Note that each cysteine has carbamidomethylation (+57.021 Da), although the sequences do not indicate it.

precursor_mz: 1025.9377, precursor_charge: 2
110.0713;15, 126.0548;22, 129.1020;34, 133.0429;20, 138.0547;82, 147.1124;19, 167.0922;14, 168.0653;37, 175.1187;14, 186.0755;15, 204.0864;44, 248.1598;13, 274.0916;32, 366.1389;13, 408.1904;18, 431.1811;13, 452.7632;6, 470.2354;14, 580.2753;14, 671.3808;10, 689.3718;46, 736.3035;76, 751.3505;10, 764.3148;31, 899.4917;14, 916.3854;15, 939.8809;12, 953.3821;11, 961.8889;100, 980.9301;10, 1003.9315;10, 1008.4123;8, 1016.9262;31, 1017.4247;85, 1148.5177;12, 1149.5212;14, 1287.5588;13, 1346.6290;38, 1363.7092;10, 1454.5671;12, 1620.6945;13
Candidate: CNRGFEYSERGDATCTK, probability 0.90
Mods: only the fixed ones; Formula: C82H127N27O31S2; Precursor mass error: -1.2 ppm; Bonds covered: 6 of 16; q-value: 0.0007; Order not shown by the fragments: C1-R3, G4-E6, Y7-D12, A13-T14
Ions assigned: y1-H2O 129.10, a1 133.04, y1 147.11, y2 248.16, y3 408.19, b3 431.18, y5 580.28, b12^2 736.30, b6 764.31, parent-H2O^2 1016.93, parent-NH3^2 1017.42, y11 1287.56, b12-NH3 1454.57, y14 1620.69

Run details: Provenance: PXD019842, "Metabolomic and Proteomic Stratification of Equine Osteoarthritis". Sampled organism(s): Equus caballus. Recorded for this sample: material: synovial fluid; extract: ProteoMiner depleted. The proteins had been digested by trypsin. Instrument = Q Exactive.